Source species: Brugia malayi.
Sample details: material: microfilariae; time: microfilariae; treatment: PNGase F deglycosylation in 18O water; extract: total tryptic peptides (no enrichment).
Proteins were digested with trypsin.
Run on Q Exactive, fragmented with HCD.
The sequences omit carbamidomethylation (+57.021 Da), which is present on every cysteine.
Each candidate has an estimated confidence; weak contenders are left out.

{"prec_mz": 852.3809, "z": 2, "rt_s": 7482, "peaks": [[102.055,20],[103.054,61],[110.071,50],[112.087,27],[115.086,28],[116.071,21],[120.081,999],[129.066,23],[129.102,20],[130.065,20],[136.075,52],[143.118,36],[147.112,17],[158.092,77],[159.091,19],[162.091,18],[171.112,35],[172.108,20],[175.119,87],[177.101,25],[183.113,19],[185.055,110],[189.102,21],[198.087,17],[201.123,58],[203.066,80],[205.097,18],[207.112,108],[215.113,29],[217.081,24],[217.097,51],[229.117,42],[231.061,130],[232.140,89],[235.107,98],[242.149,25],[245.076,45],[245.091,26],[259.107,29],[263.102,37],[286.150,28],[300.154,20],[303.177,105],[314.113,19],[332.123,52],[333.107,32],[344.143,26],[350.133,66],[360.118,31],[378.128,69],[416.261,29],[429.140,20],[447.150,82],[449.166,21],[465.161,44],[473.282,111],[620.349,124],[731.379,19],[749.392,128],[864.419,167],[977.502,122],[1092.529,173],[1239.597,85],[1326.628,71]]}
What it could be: {"DDFSFDLDEFGLAGR": "99%"}
Modified residues: none; Matched intensity: 84%; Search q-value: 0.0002; Precursor neutral mass: 1702.747 Da; Stretches of unproven order: none
Annotation: 120.081: imm F | 1092.529: y10+ | 864.419: y8+ | 231.061: b2+ | 749.392: y7+ | 620.349: y6+ | 977.502: y9+ | 473.282: y5+ | 207.112: internal FS-CO | 303.177: y3+ | 235.107: internal FS | 232.140: y2+ | 175.119: y1+ | 1239.597: y11+ | 447.150: b4-H2O+ | 203.066: a2+ | 158.092: y1-NH3+ | 1326.628: y12+ | 378.128: b3+ | 350.133: a3+ | 201.123: internal DL-CO | 217.097: internal FS-H2O | 245.076: internal DE | 465.161: b4+ | 229.117: internal DL | 263.102: internal DF | 143.118: internal GL-CO | 171.112: internal GL | 360.118: b3-H2O+ | 215.113: y2-NH3+ | 416.261: y4+ | 286.150: y3-NH3+ | 112.087: imm R-NH3 | 344.143: internal DLD | 177.101: internal FG-CO | 242.149: internal GLA | 217.081: internal DE-CO | 129.066: internal AG | 449.166: internal DEFG | 102.055: imm E | 731.379: y7-H2O+ | 205.097: internal FG